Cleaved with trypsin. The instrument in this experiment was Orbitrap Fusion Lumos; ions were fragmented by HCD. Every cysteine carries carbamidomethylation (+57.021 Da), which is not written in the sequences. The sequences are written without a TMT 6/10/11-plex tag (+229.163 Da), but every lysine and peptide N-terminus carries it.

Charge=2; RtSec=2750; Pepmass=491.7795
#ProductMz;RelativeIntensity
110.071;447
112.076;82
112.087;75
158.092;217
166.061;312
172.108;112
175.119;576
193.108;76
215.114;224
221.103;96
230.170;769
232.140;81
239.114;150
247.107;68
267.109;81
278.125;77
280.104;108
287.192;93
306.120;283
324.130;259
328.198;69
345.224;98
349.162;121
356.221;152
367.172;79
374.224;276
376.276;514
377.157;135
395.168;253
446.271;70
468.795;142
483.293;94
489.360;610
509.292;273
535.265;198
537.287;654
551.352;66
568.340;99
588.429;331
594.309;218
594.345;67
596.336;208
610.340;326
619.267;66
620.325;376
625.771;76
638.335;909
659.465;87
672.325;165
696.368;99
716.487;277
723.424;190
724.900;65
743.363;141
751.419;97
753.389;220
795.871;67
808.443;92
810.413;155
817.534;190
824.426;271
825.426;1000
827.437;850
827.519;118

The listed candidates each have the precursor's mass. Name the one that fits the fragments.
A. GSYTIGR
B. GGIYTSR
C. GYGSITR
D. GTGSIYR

Option: A; peptide: GSYTIGR. The counts of b and y ions that match are 11 for A, 4 for B, 5 for C and 4 for D.

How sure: confident
Assignments: b4 = 638.335; intact tag = 230.170; b3 = 537.287; y1 = 175.119; b4-H2O = 620.325; a4 = 610.340; b2 = 374.224; a3 = 509.292; y2-NH3 = 215.114; y1-NH3 = 158.092; a5 = 723.424; y6 = 696.368; y3 = 345.224; b5 = 751.419; b1 = 287.192; b6 = 808.443; y2 = 232.140; imm. R-NH3 = 112.087; y4 = 446.271; y3-NH3 = 328.198